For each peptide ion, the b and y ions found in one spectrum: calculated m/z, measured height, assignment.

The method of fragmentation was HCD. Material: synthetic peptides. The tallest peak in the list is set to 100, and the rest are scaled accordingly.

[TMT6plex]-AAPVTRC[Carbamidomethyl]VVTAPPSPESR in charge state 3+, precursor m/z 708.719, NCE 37
175.119, 53 (y1)
262.151, 100 (y2)
301.207, 37 (b1)
336.669, 3 (y6++)
372.244, 45 (b2)
385.196, 24 (y7++)
413.261, 26 (b6++)
469.297, 3 (b3)
488.246, 18 (y4)
493.276, 11 (b7++)
542.810, 16 (b8++)
568.366, 39 (b4)
575.278, 11 (y5)
592.345, 18 (b9++)
642.868, 47 (b10++)
669.413, 21 (b5)
672.331, 29 (y6)
678.387, 87 (b11++)
726.913, 16 (b12++)
728.372, 3 (y13++)
769.384, 95 (y7)
775.440, 3 (b13++)
818.956, 21 (b14++)
840.421, 32 (y8)
876.957, 24 (y16++)
912.475, 18 (y17++)
932.003, 18 (b16++)
941.469, 42 (y9)
975.519, 16 (b17++)
1040.537, 29 (y10)
1084.614, 3 (b8)
1139.605, 16 (y11)
1183.682, 3 (b9)
1299.636, 16 (y12)
1355.767, 18 (b11)

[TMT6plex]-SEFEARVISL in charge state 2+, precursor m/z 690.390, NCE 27
219.134, 15 (y2)
317.202, 11 (b1)
332.218, 5 (y3)
446.245, 26 (b2)
475.251, 23 (b6++)
524.785, 11 (b7++)
581.327, 43 (b8++)
593.313, 6 (b3)
624.843, 41 (b9++)
658.425, 100 (y6)
722.356, 97 (b4)
793.393, 4 (b5)
934.536, 16 (y8)
1063.578, 6 (y9)

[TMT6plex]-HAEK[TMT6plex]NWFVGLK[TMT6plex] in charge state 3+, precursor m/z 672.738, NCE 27
367.229, 28 (b1)
376.276, 33 (y1)
438.266, 8 (b2)
462.787, 19 (b4++)
489.360, 12 (y2)
519.808, 29 (b5++)
546.381, 72 (y3)
567.309, 16 (b3)
612.848, 74 (b6++)
645.450, 50 (y4)
686.382, 100 (b7++)
725.453, 26 (y8++)
735.917, 72 (b8++)
764.427, 13 (b9++)
789.974, 13 (y9++)
792.518, 28 (y5)
820.969, 13 (b10++)
825.493, 42 (y10++)
978.597, 5 (y6)
1092.640, 4 (y7)

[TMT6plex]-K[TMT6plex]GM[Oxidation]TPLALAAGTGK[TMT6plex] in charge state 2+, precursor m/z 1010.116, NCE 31
376.276, 33 (y1)
433.297, 33 (y2)
534.345, 17 (y3)
587.428, 50 (b1)
591.366, 50 (y4)
662.403, 50 (y5)
733.441, 50 (y6)
846.525, 33 (y7)
892.533, 17 (b4)
917.562, 17 (y8)
1127.699, 100 (y10)
1228.746, 17 (y11)
1286.791, 17 (b8)
1357.828, 17 (b9)

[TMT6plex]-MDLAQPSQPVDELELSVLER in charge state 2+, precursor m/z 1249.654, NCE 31
175.119, 7 (y1)
304.162, 1 (y2)
361.211, 6 (b1)
417.246, 3 (y3)
476.238, 31 (b2)
516.314, 2 (y4)
589.322, 16 (b3)
603.346, 6 (y5)
660.359, 35 (b4)
716.430, 9 (y6)
788.417, 100 (b5)
845.473, 4 (y7)
855.949, 2 (y15++)
885.470, 2 (b6)
958.557, 8 (y8)
972.502, 6 (b7)
1087.599, 31 (y9)
1100.561, 25 (b8)
1202.626, 8 (y10)
1296.682, 4 (b10)
1301.695, 1 (y11)
1398.747, 37 (y12)
1411.709, 12 (b11)
1526.806, 3 (y13)
1540.751, 3 (b12)
1613.838, 4 (y14)
1653.836, 2 (b13)
1710.891, 66 (y15)
1782.878, 3 (b14)
1838.949, 4 (y16)
1895.962, 1 (b15)
1909.987, 6 (y17)

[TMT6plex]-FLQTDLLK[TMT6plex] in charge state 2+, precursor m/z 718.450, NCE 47
376.276, 61 (y1)
377.239, 100 (b1)
489.360, 25 (y2)
490.323, 37 (b2)
602.444, 20 (y3)
618.381, 25 (b3)
717.471, 6 (y4)
719.429, 6 (b4)
818.518, 6 (y5)
834.456, 48 (b5)
947.540, 5 (b6)